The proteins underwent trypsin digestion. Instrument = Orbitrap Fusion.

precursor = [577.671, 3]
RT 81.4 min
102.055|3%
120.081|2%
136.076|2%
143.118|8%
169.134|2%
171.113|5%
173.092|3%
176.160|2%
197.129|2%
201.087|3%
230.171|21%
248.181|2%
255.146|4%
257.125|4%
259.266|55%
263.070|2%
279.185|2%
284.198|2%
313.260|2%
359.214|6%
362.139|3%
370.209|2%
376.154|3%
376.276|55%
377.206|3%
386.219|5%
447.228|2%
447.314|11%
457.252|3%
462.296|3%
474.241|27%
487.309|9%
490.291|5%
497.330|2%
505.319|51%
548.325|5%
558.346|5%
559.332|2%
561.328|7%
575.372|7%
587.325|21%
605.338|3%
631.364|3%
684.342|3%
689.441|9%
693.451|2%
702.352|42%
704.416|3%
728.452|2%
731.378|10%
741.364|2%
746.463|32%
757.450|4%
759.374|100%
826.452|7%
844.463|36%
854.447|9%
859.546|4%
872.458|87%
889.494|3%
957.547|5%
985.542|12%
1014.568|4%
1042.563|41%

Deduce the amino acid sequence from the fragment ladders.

The 3+ precursor at m/z 577.671 corresponds to a neutral mass of 1729.991 Da.

Start at 19.018 (water plus a proton) and follow the y series from the C-terminus:
y1 376.276: +357.258 = K(+229.16)
y2 505.319: +129.043 = E
y4 689.441: +184.122 = a gap consistent with A + L/I
y5 746.463: +57.022 = G
y6 859.546: +113.083 = L/I
From the last y ion to the intact peptide (MH+): 871.45 = a stretch that the mass alone does not identify

b series, N-terminal residue first, counted from a proton (1.007):
b1 359.214: +358.207 = E with the terminal +229.16
b2 474.241: +115.027 = D
b3 587.325: +113.084 = L/I
b4 702.352: +115.027 = tentatively D
b5 759.374: +57.022 = G
b6 872.458: +113.084 = L/I
b7 985.542: +113.084 = L/I
b8 1042.563: +57.021 = G

Putting the steps together: (tmt)-EDL<gap 115.027>GLLG<gap 184.122>EK(tmt). This is not a full sequence. Read L as L or I.

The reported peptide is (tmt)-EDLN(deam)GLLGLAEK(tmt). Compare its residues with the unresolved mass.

N(deam) weighs 115.027, for the gap of 115.027.
LA weighs 184.121, for the gap of 184.122.
Peptide mass: 1729.987 Da (calculated).

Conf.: firm, 99%
Assignments:
mz,ion
759.374,b5
872.458,b6
376.276,y1
505.319,y2
702.352,b4
1042.563,b8
844.463,a6
746.463,y5
474.241,b2
587.325,b3
230.171,cleaved tag
985.542,b7
731.378,a5
487.309,y2-H2O
689.441,y4
854.447,b6-H2O
143.118,internal GL-CO
359.214,b1
171.113,internal GL
957.547,a7
558.346,y3-H2O
1014.568,a8
859.546,y6
684.342,b4-H2O
173.092,internal AE-CO
102.055,E immonium
201.087,internal AE
559.332,a3
728.452,y5-H2O
741.364,b5-H2O
284.198,internal GLL